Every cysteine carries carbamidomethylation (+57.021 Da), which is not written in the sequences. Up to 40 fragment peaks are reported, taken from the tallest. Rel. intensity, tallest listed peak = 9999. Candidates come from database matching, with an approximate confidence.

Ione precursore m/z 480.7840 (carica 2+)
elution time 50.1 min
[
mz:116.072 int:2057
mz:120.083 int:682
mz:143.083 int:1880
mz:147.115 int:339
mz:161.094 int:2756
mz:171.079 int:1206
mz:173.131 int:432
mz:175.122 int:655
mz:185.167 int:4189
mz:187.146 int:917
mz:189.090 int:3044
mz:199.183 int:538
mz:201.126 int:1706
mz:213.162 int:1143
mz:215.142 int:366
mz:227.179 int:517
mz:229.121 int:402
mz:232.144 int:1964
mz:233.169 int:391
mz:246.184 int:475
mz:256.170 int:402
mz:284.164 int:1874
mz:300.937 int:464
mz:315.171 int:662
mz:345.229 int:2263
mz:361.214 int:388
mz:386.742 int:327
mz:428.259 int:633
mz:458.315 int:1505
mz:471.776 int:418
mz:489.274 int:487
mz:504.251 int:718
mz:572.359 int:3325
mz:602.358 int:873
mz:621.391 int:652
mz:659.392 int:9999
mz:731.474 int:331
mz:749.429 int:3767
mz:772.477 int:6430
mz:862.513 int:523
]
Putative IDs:
#1 STLSNLLGR 99%
Chemical formula: C40H73N13O14 | Monoisotopic mass: 959.5400 Da | Precursor mass error: +14.0 ppm | Matched intensity: 67% | Cleavages seen: 7 of 8 | Source protein: ABC transporter ATP-binding protein (RAK27_01385, A0AAW9JX76) | Precursor neutral mass: 959.553 Da | Order not fixed by the main ion series: S1-T2
Peak annotations:
175.122	y1+
232.144	y2+
345.229	y3+
458.315	y4+
572.359	y5+
659.392	y6+
772.477	y7+
386.742	y7++
189.090	b2+
428.259	y8-H2O++
171.079	b2-H2O+
284.164	b3-H2O+
161.094	a2+
471.776	prec-H2O++
173.131	internal LS-CO
187.146	internal TL-CO
199.183	internal LL-CO
201.126	internal LS
215.142	internal TL
227.179	internal LL
315.171	internal LSN
Further peaks fit a co-eluting peptide: VIFLQDVK, 2+, precursor 481.30. Ions: y1+ 147.115, b2+ 213.162, y2+ 246.184, y3+ 361.214, y4+ 489.274, y5+ 602.358, y6+ 749.429, y7+ 862.513

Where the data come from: The protein sample was treated with trypsin for digestion. Acquisition details: instrument Q Exactive HF-X, fragmentation HCD.